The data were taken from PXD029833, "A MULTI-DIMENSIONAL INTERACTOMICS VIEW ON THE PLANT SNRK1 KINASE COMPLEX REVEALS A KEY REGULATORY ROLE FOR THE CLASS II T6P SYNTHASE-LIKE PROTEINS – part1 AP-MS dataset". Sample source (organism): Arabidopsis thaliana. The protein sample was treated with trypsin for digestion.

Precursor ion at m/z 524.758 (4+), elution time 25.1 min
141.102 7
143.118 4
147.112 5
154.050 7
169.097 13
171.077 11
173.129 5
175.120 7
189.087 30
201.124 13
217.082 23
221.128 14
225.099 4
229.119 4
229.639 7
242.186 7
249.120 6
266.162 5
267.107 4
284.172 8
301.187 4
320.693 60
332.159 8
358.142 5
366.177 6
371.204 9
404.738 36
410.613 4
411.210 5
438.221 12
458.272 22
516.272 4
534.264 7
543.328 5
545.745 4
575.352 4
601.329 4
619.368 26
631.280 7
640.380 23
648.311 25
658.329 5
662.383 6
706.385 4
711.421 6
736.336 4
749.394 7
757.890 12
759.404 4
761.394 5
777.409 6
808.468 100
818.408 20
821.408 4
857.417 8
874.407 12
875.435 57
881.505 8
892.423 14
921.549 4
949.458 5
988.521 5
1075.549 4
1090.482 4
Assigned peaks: 147.112 = y(1), 284.172 = y(2), 371.204 = y(3), 534.264 = y(4), 648.311 = y(5), 761.394 = y(6), 818.408 = y(7), 875.435 = y(8), 438.221 = y(8)^2, 988.521 = y(9), 1075.549 = y(10), 757.890 = y(15)^2, 217.082 = b(2), 736.336 = b(7), 266.162 = y(2)-H2O, 631.280 = y(5)-NH3, 857.417 = y(8)-H2O, 1090.482 = b(11)-H2O, 545.745 = b(11)-H2O^2, 189.087 = a(2), 366.177 = int VEH
Putative peptide: SEVEHPGPSTSIGGINYSHK, confident
Modifications: none; Formula: C90H138N26O32; Calculated monoisotopic mass: 2094.9970 Da; Share of listed intensity explained: 34%; Backbone bonds with an ion: 13 of 19; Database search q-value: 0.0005